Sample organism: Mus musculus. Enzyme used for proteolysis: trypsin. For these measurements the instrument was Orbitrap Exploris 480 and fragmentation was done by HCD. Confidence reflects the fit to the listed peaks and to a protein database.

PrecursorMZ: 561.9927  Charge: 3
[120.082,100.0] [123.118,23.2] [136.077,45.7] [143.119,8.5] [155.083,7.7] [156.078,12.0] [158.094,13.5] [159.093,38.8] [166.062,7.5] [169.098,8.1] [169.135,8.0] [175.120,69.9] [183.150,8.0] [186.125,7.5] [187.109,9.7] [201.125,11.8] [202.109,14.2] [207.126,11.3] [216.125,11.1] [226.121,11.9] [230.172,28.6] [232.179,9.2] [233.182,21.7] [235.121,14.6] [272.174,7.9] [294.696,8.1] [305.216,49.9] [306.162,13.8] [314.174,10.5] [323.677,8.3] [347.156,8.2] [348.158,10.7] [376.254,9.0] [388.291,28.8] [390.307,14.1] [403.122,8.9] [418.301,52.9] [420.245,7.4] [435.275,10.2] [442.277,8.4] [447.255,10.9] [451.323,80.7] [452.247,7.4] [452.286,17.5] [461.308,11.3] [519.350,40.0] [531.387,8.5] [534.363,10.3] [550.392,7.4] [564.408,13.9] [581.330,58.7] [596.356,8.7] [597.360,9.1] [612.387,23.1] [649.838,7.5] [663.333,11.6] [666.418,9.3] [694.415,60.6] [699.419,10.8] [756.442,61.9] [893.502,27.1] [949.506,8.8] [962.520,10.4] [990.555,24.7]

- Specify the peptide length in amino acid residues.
  Length: 12 residues.

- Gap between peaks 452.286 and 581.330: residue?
  Taking the difference yields 129.044, in agreement with glutamate (E), residue mass 129.043.

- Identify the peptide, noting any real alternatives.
  (+304.21)-FELPHGSPQLVR
Estimated confidence: high
Competing matches: none close

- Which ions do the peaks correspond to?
  immonium F at 120.082 | y1-NH3+ at 158.094 | y1+ at 175.120 | tag ion at 305.216 | y8++ at 447.255 | b1+ at 452.286 | b2+ at 581.330 | y5+ at 612.387 | a3+ at 666.418 | b3+ at 694.415 | y6+ at 699.419 | y7+ at 756.442 | y8+ at 893.502 | y9+ at 990.555

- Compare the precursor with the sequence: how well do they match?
  Using the theoretical m/z of 561.9882, one obtains an error of +7.9 ppm.